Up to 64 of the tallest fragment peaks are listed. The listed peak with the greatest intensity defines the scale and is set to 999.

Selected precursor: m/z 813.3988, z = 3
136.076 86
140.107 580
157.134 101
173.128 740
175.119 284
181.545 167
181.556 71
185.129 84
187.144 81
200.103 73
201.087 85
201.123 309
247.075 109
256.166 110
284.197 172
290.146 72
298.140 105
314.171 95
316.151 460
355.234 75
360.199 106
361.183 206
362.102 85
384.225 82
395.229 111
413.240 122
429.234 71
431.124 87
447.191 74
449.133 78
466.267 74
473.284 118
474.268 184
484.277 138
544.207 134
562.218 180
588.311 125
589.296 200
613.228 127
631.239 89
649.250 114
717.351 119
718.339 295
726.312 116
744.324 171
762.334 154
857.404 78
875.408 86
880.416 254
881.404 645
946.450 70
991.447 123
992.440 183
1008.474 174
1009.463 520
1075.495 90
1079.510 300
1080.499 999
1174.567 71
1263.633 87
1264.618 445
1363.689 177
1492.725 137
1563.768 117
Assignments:
y1 +R	175.119
y3 +AN	360.199
y4 +I	473.284
y5 +D	588.311
y6 +E	717.351
y7 +Y	880.416
y8 +Q	1008.474
y9 +A	1079.510
y10 +K[Carbamidomethyl]	1264.618
y11 +V	1363.689
y13 +AE	1563.768
b2 +SL	201.123
b3 +D	316.151
b4 +M	447.191
b5 +D	562.218
b6 +S	649.250
b7 +I	762.334
b9 +IA	946.450
b10 +E	1075.495
b11 +V	1174.567
y8-NH3	991.447
b3-H2O	298.140
b5-H2O	544.207
b6-H2O	631.239
b7-H2O	744.324
b8-H2O	857.404
a2	173.128
internal IA-CO	157.134
internal IA	185.129
internal AQ	200.103
internal AE	201.087
internal DM	247.075
internal IAE	314.171
internal DMD	362.102
internal IAEV	413.240
internal DSII	429.234
internal DMDS	449.133
Imm-Y	136.076
Match: SLDMDSIIAEVK[Carbamidomethyl]AQYEDIANR
Confidence: 90%
Modified residues: carbamidomethylation on K12 | Calculated mass: 2437.1795 Da | Mass error: -2.0 ppm | Bond coverage: 18 of 20 | Protein: Keratin, type II cytoskeletal 8 (KRT8, P05787) | Neutral mass: 2437.175 Da | Order not fixed by the main ion series: S1-L2, A19-N20

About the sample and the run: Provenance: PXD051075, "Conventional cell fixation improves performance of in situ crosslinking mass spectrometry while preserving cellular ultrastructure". Organisms in this study: Escherichia coli and Homo sapiens. Experimental condition: strain: A549; material: cells; treatment: 4% formaldehyde fixation; dose: 1 mM labeling reagent; time: 30 min labeling; medium: Ham's F-12K with 10% FBS. Digested with trypsin. Peptides were fragmented with HCD and the spectra were recorded on Orbitrap Eclipse.